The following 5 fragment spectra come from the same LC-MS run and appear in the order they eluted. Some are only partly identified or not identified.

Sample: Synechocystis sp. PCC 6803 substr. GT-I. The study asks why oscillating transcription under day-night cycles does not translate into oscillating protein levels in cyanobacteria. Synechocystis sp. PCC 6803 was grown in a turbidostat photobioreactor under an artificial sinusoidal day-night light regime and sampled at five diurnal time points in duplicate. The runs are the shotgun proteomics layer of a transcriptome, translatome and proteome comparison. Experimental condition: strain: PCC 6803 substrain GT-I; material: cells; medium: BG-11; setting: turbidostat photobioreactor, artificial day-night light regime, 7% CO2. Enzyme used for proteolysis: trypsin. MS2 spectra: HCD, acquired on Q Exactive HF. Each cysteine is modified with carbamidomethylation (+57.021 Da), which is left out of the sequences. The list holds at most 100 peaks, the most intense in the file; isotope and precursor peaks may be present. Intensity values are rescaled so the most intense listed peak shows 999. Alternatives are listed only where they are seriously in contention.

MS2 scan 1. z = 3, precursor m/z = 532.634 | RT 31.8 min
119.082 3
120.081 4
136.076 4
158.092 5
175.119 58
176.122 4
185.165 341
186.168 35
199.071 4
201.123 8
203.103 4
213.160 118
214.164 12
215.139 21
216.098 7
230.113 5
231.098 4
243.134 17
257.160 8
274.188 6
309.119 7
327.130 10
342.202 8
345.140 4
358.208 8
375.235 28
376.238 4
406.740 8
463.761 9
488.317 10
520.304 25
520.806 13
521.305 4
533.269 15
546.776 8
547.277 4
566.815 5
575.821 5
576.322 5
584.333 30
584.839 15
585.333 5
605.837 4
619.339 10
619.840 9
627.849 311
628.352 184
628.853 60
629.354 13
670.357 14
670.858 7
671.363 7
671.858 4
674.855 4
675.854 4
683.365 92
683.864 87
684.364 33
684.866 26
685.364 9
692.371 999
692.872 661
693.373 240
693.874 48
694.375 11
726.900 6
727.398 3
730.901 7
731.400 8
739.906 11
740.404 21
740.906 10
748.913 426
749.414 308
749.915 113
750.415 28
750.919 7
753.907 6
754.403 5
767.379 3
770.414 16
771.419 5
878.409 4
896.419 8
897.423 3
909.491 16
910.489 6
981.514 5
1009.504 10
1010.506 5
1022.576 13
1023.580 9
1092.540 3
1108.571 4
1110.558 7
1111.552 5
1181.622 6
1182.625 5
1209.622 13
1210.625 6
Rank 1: VLESQLRN(-nh3)GQITVR, uncertain; alternatively VLESQLRNGQ(-nh3)ITVR, outside chance
The fragments leave the site open.
Explained peaks, assuming the first:
* 175.119 = y1 +R
* 274.188 = y2 +V
* 375.235 = y3 +T
* 488.317 = y4 +I
* 770.414 = y7 +N(-nh3)GQ
* 463.761 = y8^2 +R
* 520.304 = y9^2 +L
* 584.333 = y10^2 +Q
* 627.849 = y11^2 +S
* 692.371 = y12^2 +E
* 748.913 = y13^2 +L
* 213.160 = b2 +VL
* 342.202 = b3 +E
* 1108.571 = b10
* 158.092 = y1-NH3
* 257.160 = y2-NH3
* 358.208 = y3-NH3
* 909.491 = y8-NH3
* 1022.576 = y9-NH3
* 575.821 = y10-NH3^2
* 619.339 = y11-NH3^2
* 683.365 = y12-H2O^2
* 739.906 = y13-H2O^2
* 740.404 = y13-NH3^2
* 185.165 = a2
* 201.123 = int TV
* 215.139 = int IT
* 216.098 = int SQ
* 243.134 = int LE
* 327.130 = int ESQ-H2O
* 345.140 = int ESQ
* 176.122 = y1 M+1
* 186.168 = a2 M+1
* 214.164 = b2 M+1
* 376.238 = y3 M+1
* 520.806 = y9^2 M+1
* 521.305 = y9^2 M+2
* 576.322 = y10-NH3^2 M+1
* 584.839 = y10^2 M+1
* 619.840 = y11-NH3^2 M+1
* 628.352 = y11^2 M+1
* 628.853 = y11^2 M+2
* 629.354 = y11^2 M+3
* 683.864 = y12-H2O^2 M+1
* 684.364 = y12-H2O^2 M+2
* 684.866 = y12-H2O^2 M+3
* 692.872 = y12^2 M+1
* 693.373 = y12^2 M+2
* 693.874 = y12^2 M+3
* 740.906 = y13-NH3^2 M+1
* 749.414 = y13^2 M+1
* 749.915 = y13^2 M+2
* 750.415 = y13^2 M+3
* 771.419 = y7 M+1
* 910.489 = y8-NH3 M+1
* 1023.580 = y9-NH3 M+1

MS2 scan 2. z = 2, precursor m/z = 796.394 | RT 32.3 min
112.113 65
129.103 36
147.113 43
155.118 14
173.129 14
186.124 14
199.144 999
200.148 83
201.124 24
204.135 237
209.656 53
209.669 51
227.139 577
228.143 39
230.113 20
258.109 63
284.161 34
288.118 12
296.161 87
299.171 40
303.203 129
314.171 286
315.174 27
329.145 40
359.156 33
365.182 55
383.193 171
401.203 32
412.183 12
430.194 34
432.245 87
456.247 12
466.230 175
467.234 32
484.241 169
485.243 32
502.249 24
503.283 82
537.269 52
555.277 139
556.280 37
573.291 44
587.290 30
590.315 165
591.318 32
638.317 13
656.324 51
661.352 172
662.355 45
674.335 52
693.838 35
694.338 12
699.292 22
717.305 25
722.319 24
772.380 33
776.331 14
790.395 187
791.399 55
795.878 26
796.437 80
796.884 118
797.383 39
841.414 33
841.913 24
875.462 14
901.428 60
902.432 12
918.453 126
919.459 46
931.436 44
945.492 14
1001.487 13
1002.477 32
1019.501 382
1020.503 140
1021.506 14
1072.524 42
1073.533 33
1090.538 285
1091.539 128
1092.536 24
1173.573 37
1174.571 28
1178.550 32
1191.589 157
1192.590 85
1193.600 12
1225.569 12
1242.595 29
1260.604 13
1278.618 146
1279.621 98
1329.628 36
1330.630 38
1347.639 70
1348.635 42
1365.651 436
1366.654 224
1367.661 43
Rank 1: (+26)-SLSSTATQEASAEVGK, uncertain
Explained peaks:
* 147.113 = y1 +K
* 204.135 = y2 +G
* 303.203 = y3 +V
* 432.245 = y4 +E
* 503.283 = y5 +A
* 590.315 = y6 +S
* 661.352 = y7 +A
* 790.395 = y8 +E
* 918.453 = y9 +Q
* 1019.501 = y10 +T
* 1090.538 = y11 +A
* 1191.589 = y12 +T
* 1278.618 = y13 +S
* 1365.651 = y14 +S
* 227.139 = b2 +(+26)-SL
* 314.171 = b3 +S
* 401.203 = b4 +S
* 502.249 = b5 +T
* 573.291 = b6 +A
* 674.335 = b7 +T
* 931.436 = b9 +QE
* 1002.477 = b10 +A
* 129.103 = y1-H2O
* 186.124 = y2-H2O
* 772.380 = y8-H2O
* 901.428 = y9-NH3
* 1001.487 = y10-H2O
* 1072.524 = y11-H2O
* 1173.573 = y12-H2O
* 587.290 = y12-H2O^2
* 1260.604 = y13-H2O
* 1347.639 = y14-H2O
* 296.161 = b3-H2O
* 383.193 = b4-H2O
* 484.241 = b5-H2O
* 555.277 = b6-H2O
* 656.324 = b7-H2O
* 199.144 = a2
* 173.129 = int LS-CO
* 201.124 = int LS
* 230.113 = int TQ
* 258.109 = int QE
* 288.118 = int EAS
* 329.145 = int QEA
* 359.156 = int TQE
* 430.194 = int ATQE
* 200.148 = a2 M+1
* 228.143 = b2 M+1
* 315.174 = b3 M+1
* 485.243 = b5-H2O M+1
* 556.280 = b6-H2O M+1
* 591.318 = y6 M+1
* 662.355 = y7 M+1
* 791.399 = y8 M+1
* 902.432 = y9-NH3 M+1
* 919.459 = y9 M+1
* 1020.503 = y10 M+1
* 1021.506 = y10 M+2
* 1073.533 = y11-H2O M+1
* 1091.539 = y11 M+1
* 1092.536 = y11 M+2
* 1174.571 = y12-H2O M+1
* 1192.590 = y12 M+1
* 1193.600 = y12 M+2
* 1279.621 = y13 M+1
* 1348.635 = y14-H2O M+1
* 1366.654 = y14 M+1
* 1367.661 = y14 M+2

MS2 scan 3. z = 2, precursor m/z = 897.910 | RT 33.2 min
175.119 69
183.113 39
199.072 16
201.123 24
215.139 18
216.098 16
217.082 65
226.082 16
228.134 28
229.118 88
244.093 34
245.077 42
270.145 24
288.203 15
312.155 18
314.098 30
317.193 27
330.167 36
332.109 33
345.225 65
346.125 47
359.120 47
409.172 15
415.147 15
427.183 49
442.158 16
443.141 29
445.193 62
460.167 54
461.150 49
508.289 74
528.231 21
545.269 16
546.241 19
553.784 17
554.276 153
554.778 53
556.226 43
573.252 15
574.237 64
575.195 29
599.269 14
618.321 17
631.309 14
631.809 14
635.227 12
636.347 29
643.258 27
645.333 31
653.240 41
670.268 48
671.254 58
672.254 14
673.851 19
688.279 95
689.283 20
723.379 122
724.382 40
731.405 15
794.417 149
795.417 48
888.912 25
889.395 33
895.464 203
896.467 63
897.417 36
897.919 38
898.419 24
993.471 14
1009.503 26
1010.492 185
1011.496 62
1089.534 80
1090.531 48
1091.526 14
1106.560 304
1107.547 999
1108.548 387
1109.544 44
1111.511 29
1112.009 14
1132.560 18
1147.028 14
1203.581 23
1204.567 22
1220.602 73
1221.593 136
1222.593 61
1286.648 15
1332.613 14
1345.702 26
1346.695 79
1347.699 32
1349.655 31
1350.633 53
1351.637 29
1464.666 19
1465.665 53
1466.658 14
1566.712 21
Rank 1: LN(deam)TDENPN(deam)TASQYGIR, probable
PTMs: deamidation on N2 and deamidation on N8; Calculated mass: 1793.8068 Da; Taxon: Synechocystis sp.
Explained peaks:
* 175.119 = y1 +R
* 288.203 = y2 +I
* 345.225 = y3 +G
* 508.289 = y4 +Y
* 636.347 = y5 +Q
* 723.379 = y6 +S
* 794.417 = y7 +A
* 895.464 = y8 +T
* 1010.492 = y9 +N(deam)
* 1107.547 = y10 +P
* 554.276 = y10^2
* 1221.593 = y11 +N
* 1350.633 = y12 +E
* 1465.665 = y13 +D
* 1566.712 = y14 +T
* 229.118 = b2 +LN(deam)
* 330.167 = b3 +T
* 445.193 = b4 +D
* 574.237 = b5 +E
* 688.279 = b6 +N
* 993.471 = y9-NH3
* 1089.534 = y10-H2O
* 545.269 = y10-H2O^2
* 1203.581 = y11-H2O
* 1204.567 = y11-NH3
* 1332.613 = y12-H2O
* 312.155 = b3-H2O
* 427.183 = b4-H2O
* 556.226 = b5-H2O
* 670.268 = b6-H2O
* 671.254 = b6-NH3
* 201.123 = a2
* 546.241 = a5
* 888.912 = precursor-H2O^2
* 889.395 = precursor-NH3^2
* 199.072 = int N(deam)T-H2O
* 216.098 = int SQ
* 217.082 = int N(deam)T
* 226.082 = int EN-H2O
* 244.093 = int EN
* 245.077 = int DE
* 314.098 = int N(deam)TD-H2O
* 332.109 = int N(deam)TD
* 346.125 = int TDE
* 359.120 = int DEN
* 460.167 = int TDEN
* 461.150 = int N(deam)TDE
* 554.778 = y10^2 M+1
* 672.254 = b6-NH3 M+1
* 689.283 = b6 M+1
* 724.382 = y6 M+1
* 795.417 = y7 M+1
* 896.467 = y8 M+1
* 1011.496 = y9 M+1
* 1090.531 = y10-H2O M+1
* 1091.526 = y10-H2O M+2
* 1108.548 = y10 M+1
* 1109.544 = y10 M+2
* 1222.593 = y11 M+1
* 1351.637 = y12 M+1
* 1466.658 = y13 M+1

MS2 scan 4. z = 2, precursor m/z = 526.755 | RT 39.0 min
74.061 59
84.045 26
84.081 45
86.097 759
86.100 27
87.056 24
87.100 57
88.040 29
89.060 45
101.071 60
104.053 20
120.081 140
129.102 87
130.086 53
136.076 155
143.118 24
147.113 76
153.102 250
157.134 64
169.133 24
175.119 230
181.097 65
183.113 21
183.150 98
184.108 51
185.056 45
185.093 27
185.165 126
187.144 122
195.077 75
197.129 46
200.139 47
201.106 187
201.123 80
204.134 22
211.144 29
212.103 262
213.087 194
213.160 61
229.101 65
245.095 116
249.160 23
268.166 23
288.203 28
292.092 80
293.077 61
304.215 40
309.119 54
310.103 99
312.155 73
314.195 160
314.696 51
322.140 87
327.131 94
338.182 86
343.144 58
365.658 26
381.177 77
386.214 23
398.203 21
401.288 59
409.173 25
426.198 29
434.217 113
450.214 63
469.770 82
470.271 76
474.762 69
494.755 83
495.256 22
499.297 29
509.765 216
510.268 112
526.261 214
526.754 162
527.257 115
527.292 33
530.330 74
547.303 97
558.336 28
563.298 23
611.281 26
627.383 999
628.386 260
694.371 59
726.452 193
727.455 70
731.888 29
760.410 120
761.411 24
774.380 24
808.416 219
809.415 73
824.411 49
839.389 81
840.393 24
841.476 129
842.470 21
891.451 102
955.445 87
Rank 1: PM(ox)NFLGMAR, probable
PTMs: oxidation on M2; Calculated mass: 1051.4943 Da; Taxon: Synechocystis sp.
Explained peaks:
* 175.119 = y1 +R
* 434.217 = y4 +GMA
* 547.303 = y5 +L
* 694.371 = y6 +F
* 808.416 = y7 +N
* 955.445 = y8 +M(ox)
* 245.095 = b2 +PM(ox)
* 891.451 = y8-CH4SO
* 181.097 = b2-CH4SO
* 494.755 = precursor-CH4SO^2
* 526.754 = precursor^2
* 86.097 = imm L/I
* 87.056 = imm N
* 104.053 = imm M
* 120.081 = imm F
* 87.100 = imm L/I M+1
* 495.256 = precursor-CH4SO^2 M+1
* 527.257 = precursor^2 M+1
* 809.415 = y7 M+1

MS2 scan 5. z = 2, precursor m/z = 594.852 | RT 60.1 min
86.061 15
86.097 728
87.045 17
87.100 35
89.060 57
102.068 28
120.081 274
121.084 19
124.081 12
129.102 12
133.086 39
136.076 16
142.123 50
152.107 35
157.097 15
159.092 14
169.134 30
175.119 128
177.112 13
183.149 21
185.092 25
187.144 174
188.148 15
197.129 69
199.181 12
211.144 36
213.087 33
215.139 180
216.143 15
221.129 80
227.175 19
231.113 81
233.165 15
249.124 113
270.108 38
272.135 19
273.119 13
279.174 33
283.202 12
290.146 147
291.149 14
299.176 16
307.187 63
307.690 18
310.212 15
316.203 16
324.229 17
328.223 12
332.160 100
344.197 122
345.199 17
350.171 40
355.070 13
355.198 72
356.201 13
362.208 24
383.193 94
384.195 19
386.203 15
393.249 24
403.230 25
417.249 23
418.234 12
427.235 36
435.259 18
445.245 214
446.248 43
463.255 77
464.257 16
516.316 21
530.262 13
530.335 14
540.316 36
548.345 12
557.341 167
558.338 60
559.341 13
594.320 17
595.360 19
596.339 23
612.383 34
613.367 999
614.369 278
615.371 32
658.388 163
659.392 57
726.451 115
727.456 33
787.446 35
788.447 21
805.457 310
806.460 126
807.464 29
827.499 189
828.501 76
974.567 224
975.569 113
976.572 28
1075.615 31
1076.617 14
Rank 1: LTFTIPLIN(deam)R, secure
PTMs: deamidation on N9; Calculated mass: 1187.6914 Da; Taxon: Synechocystis sp.
Explained peaks:
* 175.119 = y1 +R
* 290.146 = y2 +N(deam)
* 403.230 = y3 +I
* 516.316 = y4 +L
* 613.367 = y5 +P
* 307.187 = y5^2
* 726.451 = y6 +I
* 827.499 = y7 +T
* 974.567 = y8 +F
* 1075.615 = y9 +T
* 215.139 = b2 +LT
* 362.208 = b3 +F
* 463.255 = b4 +T
* 272.135 = y2-H2O
* 273.119 = y2-NH3
* 386.203 = y3-NH3
* 197.129 = b2-H2O
* 344.197 = b3-H2O
* 445.245 = b4-H2O
* 187.144 = a2
* 435.259 = a4
* 183.149 = int IP-CO
* 199.181 = int LI-CO
* 211.144 = int IP
* 221.129 = int TF-CO
* 227.175 = int LI
* 231.113 = int TF-H2O
* 249.124 = int TF
* 324.229 = int IPL
* 332.160 = int TFT-H2O
* 350.171 = int TFT
* 86.097 = imm L/I
* 120.081 = imm F
* 87.100 = imm L/I M+1
* 121.084 = imm F M+1
* 188.148 = a2 M+1
* 216.143 = b2 M+1
* 291.149 = y2 M+1
* 307.690 = y5^2 M+1
* 345.199 = b3-H2O M+1
* 446.248 = b4-H2O M+1
* 464.257 = b4 M+1
* 614.369 = y5 M+1
* 615.371 = y5 M+2
* 727.456 = y6 M+1
* 828.501 = y7 M+1
* 975.569 = y8 M+1
* 976.572 = y8 M+2
* 1076.617 = y9 M+1